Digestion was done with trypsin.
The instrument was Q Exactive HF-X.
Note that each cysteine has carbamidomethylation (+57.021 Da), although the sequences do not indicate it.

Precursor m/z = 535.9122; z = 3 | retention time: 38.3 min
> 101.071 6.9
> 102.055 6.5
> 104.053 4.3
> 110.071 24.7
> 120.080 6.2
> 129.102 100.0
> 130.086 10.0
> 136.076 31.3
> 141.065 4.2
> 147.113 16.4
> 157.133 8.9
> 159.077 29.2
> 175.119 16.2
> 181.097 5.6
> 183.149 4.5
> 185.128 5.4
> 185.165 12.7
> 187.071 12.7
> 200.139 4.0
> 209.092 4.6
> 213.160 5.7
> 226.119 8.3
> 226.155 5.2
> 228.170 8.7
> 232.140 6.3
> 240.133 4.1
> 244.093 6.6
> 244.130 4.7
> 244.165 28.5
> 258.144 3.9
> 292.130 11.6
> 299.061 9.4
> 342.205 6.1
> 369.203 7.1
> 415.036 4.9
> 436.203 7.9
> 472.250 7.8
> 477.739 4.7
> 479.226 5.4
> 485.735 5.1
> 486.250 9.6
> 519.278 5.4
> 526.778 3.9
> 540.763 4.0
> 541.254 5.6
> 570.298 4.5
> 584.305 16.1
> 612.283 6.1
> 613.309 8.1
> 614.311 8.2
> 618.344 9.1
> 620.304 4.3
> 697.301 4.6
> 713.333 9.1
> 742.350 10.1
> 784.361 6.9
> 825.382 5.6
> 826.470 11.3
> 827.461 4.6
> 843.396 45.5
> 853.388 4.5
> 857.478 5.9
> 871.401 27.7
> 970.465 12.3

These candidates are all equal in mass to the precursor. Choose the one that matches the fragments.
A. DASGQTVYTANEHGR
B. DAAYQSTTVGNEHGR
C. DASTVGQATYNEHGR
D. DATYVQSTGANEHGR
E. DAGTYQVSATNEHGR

E, which is DAGTYQVSATNEHGR.

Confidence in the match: 0.99
Fragment assignments: imm(Y) 136.076 | a2 159.077 | y8 871.401 | imm(H) 110.071 | y1 175.119 | b2 187.071 | y9 970.465 | y6 713.333 | y8++ 436.203 | y3 369.203 | imm(Q) 101.071 | y7 784.361 | b3 244.093 | imm(E) 102.055 | y2 232.140 | y5 612.283 | y10-NH3++ 541.254 | y9++ 485.735 | y8-H2O 853.388 | internal VSA-H2O 240.133 | y10-H2O++ 540.763 | internal VSA 258.144